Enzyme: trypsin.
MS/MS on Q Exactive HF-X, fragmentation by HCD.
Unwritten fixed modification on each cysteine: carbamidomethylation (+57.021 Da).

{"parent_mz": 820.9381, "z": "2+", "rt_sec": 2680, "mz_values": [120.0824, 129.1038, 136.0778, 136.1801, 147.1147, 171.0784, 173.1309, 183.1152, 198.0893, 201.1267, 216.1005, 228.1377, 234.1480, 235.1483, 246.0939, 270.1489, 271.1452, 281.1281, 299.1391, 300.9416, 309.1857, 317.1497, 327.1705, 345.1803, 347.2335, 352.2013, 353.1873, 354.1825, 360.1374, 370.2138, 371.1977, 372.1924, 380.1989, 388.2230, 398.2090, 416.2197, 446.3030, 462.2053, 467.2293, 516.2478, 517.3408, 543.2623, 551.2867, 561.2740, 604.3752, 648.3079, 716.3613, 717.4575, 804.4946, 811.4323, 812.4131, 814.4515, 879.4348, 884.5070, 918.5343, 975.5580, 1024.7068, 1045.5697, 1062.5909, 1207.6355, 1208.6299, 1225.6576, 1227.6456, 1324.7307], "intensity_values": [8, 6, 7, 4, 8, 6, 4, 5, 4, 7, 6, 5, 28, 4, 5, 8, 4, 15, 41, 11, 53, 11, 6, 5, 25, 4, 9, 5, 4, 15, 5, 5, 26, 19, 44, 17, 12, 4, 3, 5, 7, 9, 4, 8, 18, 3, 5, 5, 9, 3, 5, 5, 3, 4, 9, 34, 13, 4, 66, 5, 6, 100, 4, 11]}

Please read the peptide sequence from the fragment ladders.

The precursor at m/z 820.9381, charge 2+, has a neutral mass of 1639.862 Da.

y fragments, read from the C-terminus, starting with one water and one proton (19.018):
y1 147.1147: +128.0969 = K
y2 234.1480: +87.0333 = S
y3 347.2335: +113.0855 = L/I
y4 446.3030: +99.0695 = V
y5 517.3408: +71.0378 = A
y6 604.3752: +87.0344 = S
y7 717.4575: +113.0823 = L/I
y8 804.4946: +87.0371 = S
y9 918.5343: +114.0397 = N
y10 975.5580: +57.0237 = G
y11 1062.5909: +87.0329 = S
y12 1225.6576: +163.0667 = Y
y13 1324.7307: +99.0731 = V
Gap from the last y ion to MH+: 316.14 = a gap (could be C(+57.02) + R, in either order)

From the N-terminus, the b series, with one proton (1.007) as its origin:
b ion 216.1005: +215.0932 = a gap (could be N + T, or Q + S, in either order)
b ion 317.1497: +101.0492 = T
b ion 416.2197: +99.0700 = V

That gives [gap 215.0932]TVYSGNSLSAVLSK; these steps do not settle the rest. Any L could be I.

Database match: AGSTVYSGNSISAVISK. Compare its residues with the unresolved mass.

AGS weighs 215.091, for the gap of 215.0932.
Its calculated mass is 1639.842 Da, and the precursor gives 1639.862.

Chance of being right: 0.99
Fragment assignments: y1-H2O+ (129.10); Imm-Y (136.08); y1+ (147.11); internal TV-CO (173.13); internal TV-H2O (183.12); b3-H2O+ (198.09); internal TV (201.13); b3+ (216.10); y2+ (234.15); b4-H2O+ (299.14); b4+ (317.15); internal GSTV (345.18); y3+ (347.23); internal GNSI (372.19); a5+ (388.22); b5-H2O+ (398.21); b5+ (416.22); y4+ (446.30); y5+ (517.34); b6-H2O+ (561.27); y6+ (604.38); b7-H2O+ (648.31); y7+ (717.46); y8+ (804.49); y9+ (918.53); y10+ (975.56); y11-NH3+ (1045.57); y11+ (1062.59); y12-NH3+ (1208.63); y12+ (1225.66); y13+ (1324.73)